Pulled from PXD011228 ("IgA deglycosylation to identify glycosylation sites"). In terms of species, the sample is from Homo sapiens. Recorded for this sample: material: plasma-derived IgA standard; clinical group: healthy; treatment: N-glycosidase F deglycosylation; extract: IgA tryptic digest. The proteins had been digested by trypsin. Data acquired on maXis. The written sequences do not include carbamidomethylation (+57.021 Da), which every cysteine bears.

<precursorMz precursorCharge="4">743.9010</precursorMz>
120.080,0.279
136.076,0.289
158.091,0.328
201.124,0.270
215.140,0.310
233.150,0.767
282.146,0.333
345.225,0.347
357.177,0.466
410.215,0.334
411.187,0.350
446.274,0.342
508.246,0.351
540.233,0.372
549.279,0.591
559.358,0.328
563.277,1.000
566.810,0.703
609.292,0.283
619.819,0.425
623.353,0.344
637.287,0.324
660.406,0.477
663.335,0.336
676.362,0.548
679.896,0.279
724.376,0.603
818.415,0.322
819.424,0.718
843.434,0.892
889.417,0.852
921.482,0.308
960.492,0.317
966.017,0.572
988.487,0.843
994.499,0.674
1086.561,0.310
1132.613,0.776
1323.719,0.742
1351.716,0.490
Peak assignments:
immonium F 120.080
internal VT 201.124
y2-H2O 215.140
y2 233.150
internal PPS 282.146
internal LNE 357.177
internal PPSE 411.187
internal PPSEE 540.233
b10(2+) 563.277
b11(2+) 619.819
internal PPPSEE 637.287
b18(3+) 663.335
b12(2+) 676.362
b23(3+) 843.434
b8 889.417
a9 960.492
b9 988.487
b18(2+) 994.499
b20(2+) 1086.561
a12 1323.719
b12 1351.716
Best hit: SGNTFRPEVHLLPPPSEELALNELVTL, probability 90%
Formula: C134H214N34O42
Monoisotopic mass: 2971.5655 Da
Precursor mass error: +3.2 ppm
Intensity explained: 57%
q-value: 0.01
Peptide ends: one end was not made by the enzyme